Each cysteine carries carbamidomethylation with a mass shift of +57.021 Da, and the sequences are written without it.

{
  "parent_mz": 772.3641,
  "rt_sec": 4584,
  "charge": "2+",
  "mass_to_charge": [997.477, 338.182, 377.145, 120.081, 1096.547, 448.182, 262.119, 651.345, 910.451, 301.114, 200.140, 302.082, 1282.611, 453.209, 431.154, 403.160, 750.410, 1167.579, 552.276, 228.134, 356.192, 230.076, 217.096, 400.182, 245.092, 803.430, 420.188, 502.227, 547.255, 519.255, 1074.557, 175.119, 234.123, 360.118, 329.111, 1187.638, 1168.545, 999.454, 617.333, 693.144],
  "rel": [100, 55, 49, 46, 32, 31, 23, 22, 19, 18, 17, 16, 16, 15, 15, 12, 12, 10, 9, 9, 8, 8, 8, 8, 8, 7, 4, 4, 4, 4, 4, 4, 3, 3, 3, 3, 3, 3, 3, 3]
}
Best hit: FNDAVSCVVVDYR (99%)
Calculated monoisotopic mass: 1542.7137 Da
Source protein: Large ribosomal subunit protein uL10 (rplJ, A0A3Q8CLE1)
Order taken from the database: F1-N2
Peak assignments:
120.081: imm. F
175.119: y1+
230.076: internal ND
234.123: a2+
245.092: b2-NH3+
262.119: b2+
301.114: internal NDA
338.182: y2+
360.118: b3-NH3+
377.145: b3+
400.182: internal NDAV
420.188: a4+
431.154: b4-NH3+
448.182: b4+
453.209: y3+
519.255: a5+
547.255: b5+
552.276: y4+
651.345: y5+
750.410: y6+
910.451: y7+
997.477: y8+
1096.547: y9+
1167.579: y10+
1282.611: y11+

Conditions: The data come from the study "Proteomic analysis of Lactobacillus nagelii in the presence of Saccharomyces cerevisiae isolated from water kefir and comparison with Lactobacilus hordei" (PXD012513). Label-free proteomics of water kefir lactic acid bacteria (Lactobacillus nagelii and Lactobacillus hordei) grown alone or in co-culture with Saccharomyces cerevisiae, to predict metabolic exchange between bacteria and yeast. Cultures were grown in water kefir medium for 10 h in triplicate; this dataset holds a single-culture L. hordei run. Recorded for this sample: organism: Liquorilactobacillus hordei; strain: TMW 1.1822; material: whole culture cells; treatment: none (single culture); time: 10 hour; medium: water kefir medium. Peptides were generated by digestion with trypsin. Instrument: Q Exactive HF (fragmentation by HCD).